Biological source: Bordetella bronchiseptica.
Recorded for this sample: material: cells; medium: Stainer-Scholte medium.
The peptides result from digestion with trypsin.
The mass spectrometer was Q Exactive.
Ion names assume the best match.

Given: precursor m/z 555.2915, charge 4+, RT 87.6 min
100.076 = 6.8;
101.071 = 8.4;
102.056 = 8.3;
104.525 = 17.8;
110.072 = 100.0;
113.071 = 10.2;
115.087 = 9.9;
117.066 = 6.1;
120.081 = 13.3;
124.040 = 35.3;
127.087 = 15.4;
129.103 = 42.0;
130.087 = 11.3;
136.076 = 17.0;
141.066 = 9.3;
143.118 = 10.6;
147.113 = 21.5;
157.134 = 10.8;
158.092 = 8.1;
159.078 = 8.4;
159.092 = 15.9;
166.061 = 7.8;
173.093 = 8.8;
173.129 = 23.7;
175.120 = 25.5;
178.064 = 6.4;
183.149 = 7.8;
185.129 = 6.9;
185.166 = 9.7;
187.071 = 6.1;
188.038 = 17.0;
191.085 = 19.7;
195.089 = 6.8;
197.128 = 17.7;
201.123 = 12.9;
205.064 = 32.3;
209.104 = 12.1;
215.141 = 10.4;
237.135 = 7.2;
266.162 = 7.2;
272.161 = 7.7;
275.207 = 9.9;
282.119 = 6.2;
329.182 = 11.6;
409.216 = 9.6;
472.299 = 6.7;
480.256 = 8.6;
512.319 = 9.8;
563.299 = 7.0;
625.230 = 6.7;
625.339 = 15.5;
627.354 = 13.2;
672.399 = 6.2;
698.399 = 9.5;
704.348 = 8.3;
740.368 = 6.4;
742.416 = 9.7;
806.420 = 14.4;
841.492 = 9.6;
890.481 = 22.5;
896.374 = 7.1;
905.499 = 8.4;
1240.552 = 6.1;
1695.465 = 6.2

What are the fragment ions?
110.072 H immonium
129.103 y1-18
147.113 y1
627.354 y6
130.087 y1-17
275.207 y2
512.319 internal LRIE
409.216 b4
698.399 y7
173.093 b2
480.256 b5
704.348 b13^2
102.056 E immonium
272.161 b3
896.374 b9
282.119 internal SGH

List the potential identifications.
ATVHADADDLRIEIAASGHKK
How sure: probable, 90%